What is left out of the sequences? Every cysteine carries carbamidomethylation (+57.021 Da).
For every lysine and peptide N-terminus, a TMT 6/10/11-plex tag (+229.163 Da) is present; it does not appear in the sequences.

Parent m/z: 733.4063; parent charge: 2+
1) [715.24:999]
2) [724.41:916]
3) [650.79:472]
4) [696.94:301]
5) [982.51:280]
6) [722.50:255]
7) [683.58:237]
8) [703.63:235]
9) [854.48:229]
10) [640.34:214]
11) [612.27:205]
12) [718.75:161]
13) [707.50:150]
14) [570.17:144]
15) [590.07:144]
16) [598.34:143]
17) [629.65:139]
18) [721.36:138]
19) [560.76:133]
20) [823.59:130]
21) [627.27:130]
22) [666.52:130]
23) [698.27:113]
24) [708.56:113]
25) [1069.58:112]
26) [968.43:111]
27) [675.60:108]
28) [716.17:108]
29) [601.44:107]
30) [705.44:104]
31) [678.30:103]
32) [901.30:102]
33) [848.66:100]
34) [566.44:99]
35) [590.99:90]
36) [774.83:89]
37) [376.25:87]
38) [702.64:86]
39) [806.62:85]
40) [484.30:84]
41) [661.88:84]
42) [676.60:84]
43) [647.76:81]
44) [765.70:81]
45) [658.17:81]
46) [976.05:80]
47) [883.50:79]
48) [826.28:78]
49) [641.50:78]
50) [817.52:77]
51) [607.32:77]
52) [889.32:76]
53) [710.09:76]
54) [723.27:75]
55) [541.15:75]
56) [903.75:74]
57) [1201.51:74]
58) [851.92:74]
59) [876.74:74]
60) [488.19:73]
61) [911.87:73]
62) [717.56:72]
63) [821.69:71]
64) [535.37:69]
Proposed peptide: TPLVTIQSSGSF (likely, 75%); alternatively something else (long shot, 25%)
Observed mass: 1464.798 Da
Peak labels: {"b3": 541.15, "y6 or a4": 612.27, "b4": 640.34, "b4 M+1": 641.50, "parent-H2O++": 724.41, "y8": 826.28, "b6": 854.48, "b7": 982.51, "b8": 1069.58}

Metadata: The sample derives from Rattus norvegicus. Experimental condition: strain: Han Wistar (RjHan:WI); time: 12 weeks on diet; diet: CDAA and CSAA animals mixed in one TMT plex. Proteolytic enzyme: trypsin. Mass spectrometer Orbitrap Fusion Lumos, fragmentation CID. MS2 resolution: low (0.5 m/z tolerance).